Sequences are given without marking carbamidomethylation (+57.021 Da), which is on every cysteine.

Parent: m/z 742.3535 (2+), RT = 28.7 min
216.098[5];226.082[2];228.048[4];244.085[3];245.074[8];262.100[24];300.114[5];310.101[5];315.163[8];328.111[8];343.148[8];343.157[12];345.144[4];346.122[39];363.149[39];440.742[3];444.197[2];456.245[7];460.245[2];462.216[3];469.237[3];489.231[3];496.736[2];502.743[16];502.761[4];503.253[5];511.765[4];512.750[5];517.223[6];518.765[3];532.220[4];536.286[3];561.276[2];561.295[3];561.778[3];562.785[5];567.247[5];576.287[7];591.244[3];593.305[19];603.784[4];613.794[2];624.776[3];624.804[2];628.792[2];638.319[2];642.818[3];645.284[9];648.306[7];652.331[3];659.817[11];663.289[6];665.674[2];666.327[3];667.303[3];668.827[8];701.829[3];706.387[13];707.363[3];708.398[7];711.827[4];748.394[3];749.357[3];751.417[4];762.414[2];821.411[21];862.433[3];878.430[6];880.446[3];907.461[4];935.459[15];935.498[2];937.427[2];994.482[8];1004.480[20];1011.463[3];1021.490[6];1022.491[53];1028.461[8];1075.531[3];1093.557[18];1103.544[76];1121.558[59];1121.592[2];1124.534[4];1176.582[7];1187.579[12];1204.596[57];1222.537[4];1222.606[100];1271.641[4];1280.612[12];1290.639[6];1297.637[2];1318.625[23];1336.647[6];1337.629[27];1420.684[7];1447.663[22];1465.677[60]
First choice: DAGVIHIDGGSVTNE
Assignment confidence: 99%
Mods: none
Monoisotopic mass: 1482.6951 Da
Intensity explained: 67%
Bond coverage: 12 of 14
Specificity: one end was not made by the enzyme
Ions assigned:
1222.606 → b(13)
1103.544 → b(12)-H2O
1121.558 → b(12)
1204.596 → b(13)-H2O
1022.491 → b(11)
346.122 → y(3)-NH3
363.149 → y(3)
262.100 → y(2)
1318.625 → b(14)-H2O
821.411 → b(8)
1004.480 → b(11)-H2O
593.305 → b(6)
1093.557 → a(12)
502.743 → b(11)-H2O(2+)
935.459 → b(10)
706.387 → b(7)
343.157 → b(4)
1280.612 → y(13)-NH3
659.817 → b(14)-H2O(2+)
645.284 → y(7)-H2O
245.074 → y(2)-NH3
668.827 → b(14)(2+)
1028.461 → y(10)
315.163 → a(4)
456.245 → b(5)
878.430 → b(9)
1336.647 → b(14)
663.289 → y(7)
216.098 → a(3)
1124.534 → y(11)-NH3
532.220 → y(5)-NH3
345.144 → y(3)-H2O
907.461 → a(10)
462.216 → y(4)
561.276 → b(12)(2+)
1297.637 → y(13)
226.082 → b(3)-H2O

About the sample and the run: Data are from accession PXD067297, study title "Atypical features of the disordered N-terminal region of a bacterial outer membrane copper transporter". Origin (species): Caulobacter vibrioides NA1000. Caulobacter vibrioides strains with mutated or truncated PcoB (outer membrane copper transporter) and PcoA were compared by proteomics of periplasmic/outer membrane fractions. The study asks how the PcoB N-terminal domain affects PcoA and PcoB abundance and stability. Recorded for this sample: strain: NA1000; medium: PYE. The digest was prepared with trypsin. The instrument was timsTOF Pro.